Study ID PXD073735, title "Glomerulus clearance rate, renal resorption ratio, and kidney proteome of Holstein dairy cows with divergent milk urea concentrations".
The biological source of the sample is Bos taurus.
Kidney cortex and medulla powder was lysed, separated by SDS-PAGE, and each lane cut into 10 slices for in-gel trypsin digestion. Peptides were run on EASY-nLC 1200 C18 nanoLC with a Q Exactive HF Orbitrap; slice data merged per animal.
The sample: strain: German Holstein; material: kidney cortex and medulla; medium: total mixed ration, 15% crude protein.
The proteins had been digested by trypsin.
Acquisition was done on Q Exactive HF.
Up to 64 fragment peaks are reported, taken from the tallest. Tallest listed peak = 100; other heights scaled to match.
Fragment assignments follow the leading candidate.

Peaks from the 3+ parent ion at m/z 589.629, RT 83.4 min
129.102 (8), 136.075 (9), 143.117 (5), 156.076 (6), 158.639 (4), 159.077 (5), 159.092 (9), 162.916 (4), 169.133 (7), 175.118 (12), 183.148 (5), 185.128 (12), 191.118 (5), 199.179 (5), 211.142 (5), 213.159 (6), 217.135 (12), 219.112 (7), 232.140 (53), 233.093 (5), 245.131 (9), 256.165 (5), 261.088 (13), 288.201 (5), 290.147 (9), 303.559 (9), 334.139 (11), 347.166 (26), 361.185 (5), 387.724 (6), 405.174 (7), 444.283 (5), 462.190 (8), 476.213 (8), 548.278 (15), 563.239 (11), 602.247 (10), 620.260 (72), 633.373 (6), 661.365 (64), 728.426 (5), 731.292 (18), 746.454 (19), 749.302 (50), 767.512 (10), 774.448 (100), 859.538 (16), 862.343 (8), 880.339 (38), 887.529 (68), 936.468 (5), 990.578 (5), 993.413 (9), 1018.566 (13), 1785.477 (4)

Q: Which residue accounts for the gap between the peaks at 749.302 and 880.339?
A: The residue matching the gap of 131.037 is methionine (M), residue mass 131.040.

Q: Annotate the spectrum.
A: 175.118 = y1, 232.140 = y2, 347.166 = y3, 462.190 = y4, 563.239 = y5, 620.260 = y6, 749.302 = y7, 880.339 = y8, 993.413 = y9, 548.278 = b4, 661.365 = b5, 774.448 = b6, 387.724 = b6^2, 887.529 = b7, 1018.566 = b8, 602.247 = y6-H2O, 731.292 = y7-H2O, 862.343 = y8-H2O, 746.454 = a6, 859.538 = a7, 990.578 = a8, 159.077 = internal-GT, 217.135 = internal-LM-CO, 233.093 = internal-ME-CO, 245.131 = internal-LM, 261.088 = internal-ME, 136.075 = imm(Y)

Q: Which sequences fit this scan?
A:
* RDYLLLLMEGTDDGR: firm

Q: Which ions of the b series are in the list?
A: b4, b5, b6, b7 and b8.

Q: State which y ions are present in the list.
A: y1, y2, y3, y4, y5, y6, y7, y8 and y9.